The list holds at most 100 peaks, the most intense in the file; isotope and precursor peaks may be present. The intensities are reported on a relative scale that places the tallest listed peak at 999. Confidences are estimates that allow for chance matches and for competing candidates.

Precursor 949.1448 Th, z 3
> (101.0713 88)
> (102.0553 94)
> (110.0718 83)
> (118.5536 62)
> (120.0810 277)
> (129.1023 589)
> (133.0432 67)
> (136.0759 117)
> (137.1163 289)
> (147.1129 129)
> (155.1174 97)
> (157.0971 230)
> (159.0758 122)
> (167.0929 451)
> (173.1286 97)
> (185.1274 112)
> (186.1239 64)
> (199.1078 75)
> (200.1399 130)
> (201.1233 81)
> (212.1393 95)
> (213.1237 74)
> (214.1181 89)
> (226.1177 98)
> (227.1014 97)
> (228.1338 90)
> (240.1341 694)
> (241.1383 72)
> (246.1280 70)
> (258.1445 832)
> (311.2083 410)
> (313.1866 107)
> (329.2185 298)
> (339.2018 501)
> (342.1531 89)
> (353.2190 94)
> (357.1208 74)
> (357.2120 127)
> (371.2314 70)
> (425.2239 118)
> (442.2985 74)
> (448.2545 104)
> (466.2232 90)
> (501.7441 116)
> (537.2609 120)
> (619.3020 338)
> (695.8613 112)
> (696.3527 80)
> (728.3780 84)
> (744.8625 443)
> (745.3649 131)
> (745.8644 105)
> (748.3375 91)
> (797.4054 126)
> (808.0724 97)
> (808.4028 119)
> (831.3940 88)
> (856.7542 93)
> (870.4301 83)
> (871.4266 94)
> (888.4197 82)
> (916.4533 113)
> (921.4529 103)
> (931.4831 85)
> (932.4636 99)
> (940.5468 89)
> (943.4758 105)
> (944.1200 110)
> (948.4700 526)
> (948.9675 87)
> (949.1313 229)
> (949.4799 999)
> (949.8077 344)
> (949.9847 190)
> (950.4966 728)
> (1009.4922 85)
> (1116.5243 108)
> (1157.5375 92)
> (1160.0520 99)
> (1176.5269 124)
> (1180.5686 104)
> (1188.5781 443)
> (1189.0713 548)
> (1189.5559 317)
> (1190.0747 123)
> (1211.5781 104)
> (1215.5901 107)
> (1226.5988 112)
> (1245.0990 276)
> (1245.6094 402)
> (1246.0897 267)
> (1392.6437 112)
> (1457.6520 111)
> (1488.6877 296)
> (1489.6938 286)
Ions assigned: 101.0713 imm Q; 102.0553 imm E; 110.0718 imm H; 120.0810 imm F; 129.1023 a_2; 147.1129 y_1; 157.0971 b_2; 159.0758 int. GT; 173.1286 int. TV-28; 185.1274 int. AI; 201.1233 int. TV; 240.1341 b_3-18; 241.1383 b_3-18 isotope; 258.1445 b_3; 313.1866 int. PSK; 329.2185 a_4; 339.2018 b_4-18; 342.1531 int. H(cam)F; 357.2120 b_4; 425.2239 y_3; 619.3020 y_4; 728.3780 b_8; 744.8625 y_12^2; 745.3649 y_12^2 isotope; 745.8644 y_12^2 2nd isotope; 748.3375 y_5; 932.4636 y_7; 943.4758 prec-17^3; 1116.5243 y_18^2; 1160.0520 y_19^2; 1176.5269 y_9; 1188.5781 y_20^2; 1189.0713 y_20^2 isotope; 1245.0990 y_21^2; 1245.6094 y_21^2 isotope; 1488.6877 y_12; 1489.6938 y_12 isotope
Rank 1: VGTVIGSNKLEQMPSKEDAIEH(cam)FMK
Conf.: 0.85
Formula: C123H201N33O40S2
Precursor error: -0.9 ppm
Intensity explained: 49%
Bond coverage: 14 of 24
Organism: Homo sapiens
Precursor neutral mass: 2844.413 Da

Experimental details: The sample comes from Homo sapiens. The sample: strain: HEK293T; material: nuclear extract pull-down; extract: mononucleosome pull-down, in-gel digest; bait: H2AK119ub1 mononucleosome and unmodified H2A mononucleosome mixed. The sample was digested using trypsin. Measured on Q Exactive (HCD).